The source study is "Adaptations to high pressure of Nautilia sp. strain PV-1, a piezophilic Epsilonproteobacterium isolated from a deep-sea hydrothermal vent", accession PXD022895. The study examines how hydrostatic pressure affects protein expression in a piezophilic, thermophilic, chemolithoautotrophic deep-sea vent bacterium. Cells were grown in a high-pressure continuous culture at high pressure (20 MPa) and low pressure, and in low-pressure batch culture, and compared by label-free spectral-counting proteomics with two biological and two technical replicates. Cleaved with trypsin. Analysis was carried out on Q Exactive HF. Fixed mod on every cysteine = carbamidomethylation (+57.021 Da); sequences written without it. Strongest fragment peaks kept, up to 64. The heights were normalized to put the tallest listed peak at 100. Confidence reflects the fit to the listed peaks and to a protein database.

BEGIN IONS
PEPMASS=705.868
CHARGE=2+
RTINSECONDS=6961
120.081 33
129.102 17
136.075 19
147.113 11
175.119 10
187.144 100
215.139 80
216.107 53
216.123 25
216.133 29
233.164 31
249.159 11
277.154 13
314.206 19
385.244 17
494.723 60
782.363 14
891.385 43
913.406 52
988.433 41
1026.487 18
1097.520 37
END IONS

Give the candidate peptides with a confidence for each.
TLVAIMENYQTK
Estimated confidence: confident

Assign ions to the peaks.
147.113 y1 +K, 782.363 y6, 913.406 y7 +M, 1026.487 y8 +I, 1097.520 y9 +A, 215.139 b2 +TL, 314.206 b3 +V, 385.244 b4 +A, 129.102 y1-18, 187.144 a2, 136.075 imm Y

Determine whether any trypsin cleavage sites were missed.
Count: 0.

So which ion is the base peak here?
That's a2 at m/z 187.144, in other words the first 2 residues (TL), charge 1+, minus CO.